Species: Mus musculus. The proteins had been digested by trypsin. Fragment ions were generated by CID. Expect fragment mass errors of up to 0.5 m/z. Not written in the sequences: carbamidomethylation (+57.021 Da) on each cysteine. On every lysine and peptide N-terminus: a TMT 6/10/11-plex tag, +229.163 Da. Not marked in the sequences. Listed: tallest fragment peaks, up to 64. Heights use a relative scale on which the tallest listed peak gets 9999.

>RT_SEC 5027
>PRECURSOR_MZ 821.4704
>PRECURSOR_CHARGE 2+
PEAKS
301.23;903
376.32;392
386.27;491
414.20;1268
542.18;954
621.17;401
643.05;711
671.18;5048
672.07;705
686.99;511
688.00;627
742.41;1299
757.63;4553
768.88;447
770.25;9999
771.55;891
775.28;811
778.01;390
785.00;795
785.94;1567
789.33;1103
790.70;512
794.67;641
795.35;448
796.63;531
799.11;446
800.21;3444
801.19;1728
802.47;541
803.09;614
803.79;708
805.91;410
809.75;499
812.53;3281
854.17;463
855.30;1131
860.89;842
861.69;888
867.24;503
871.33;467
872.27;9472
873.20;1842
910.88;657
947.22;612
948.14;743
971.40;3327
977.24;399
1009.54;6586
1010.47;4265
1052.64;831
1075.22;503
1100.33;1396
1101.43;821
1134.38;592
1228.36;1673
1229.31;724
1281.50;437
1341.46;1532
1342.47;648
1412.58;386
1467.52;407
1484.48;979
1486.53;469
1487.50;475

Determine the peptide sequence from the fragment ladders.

The precursor m/z of 821.4704 at charge 2+ translates to a neutral mass of 1640.926 Da.

y ions: C-terminus first, starting mass water plus a proton (19.018):
y(n) 621.17: +602.15 = an unassigned stretch
y(n) 775.28: +154.11 = a mass that would fit G + P
y(n) 872.27: +96.99 = P
y(n) 971.40: +99.13 = V
y(n) 1100.33: +128.93 = E
y(n) 1228.36: +128.03 = Q
y(n) 1341.46: +113.10 = L/I
Mass difference, last y ion to MH+: 300.47 = A with the terminal +229.16

b series, reading in from the N-terminus, initial value a proton (1.007):
b1 301.23: +300.22 = A with the terminal +229.16
b2 414.20: +112.97 = L/I
b3 542.18: +127.98 = Q
b4 671.18: +129.00 = E
b5 770.25: +99.07 = V
b6 867.24: +96.99 = P
b(n) 1134.38: +267.14 = an unassigned stretch
b(n) 1281.50: +147.12 = F
b(n) 1467.52: +186.02 = W
Between the last b ion and the whole peptide (MH+ - H2O): 156.40 = R

From b 1134.38, y 621.17 and the neutral mass: 112.61 = L/I

Combined: ALQEVP[gap 154.11]LFWR. These steps give only the mass of each gap. Mass does not tell L from I, so L stands for either.

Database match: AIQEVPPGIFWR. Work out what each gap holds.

The gap of 154.11 is PG, calculated 154.074.
Total: 1640.924 Da calculated, 1640.926 Da from the precursor.

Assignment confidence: very strong
Annotated peaks:
- b5, 770.25
- y7, 872.27
- b4, 671.18
- y8, 971.40
- prec-H2O^2+, 812.53
- y7 isotope, 873.20
- y10, 1228.36
- y11, 1341.46
- y9, 1100.33
- a5, 742.41
- b2, 414.20
- y7-NH3, 855.30
- b3, 542.18
- b1, 301.23
- y9 isotope, 1101.43
- y6, 775.28
- y10 isotope, 1229.31
- b4 isotope, 672.07
- y11 isotope, 1342.47
- b7-NH3, 947.22
- b9, 1134.38
- b6, 867.24
- a2, 386.27
- b10, 1281.50
- b11, 1467.52
- y4, 621.17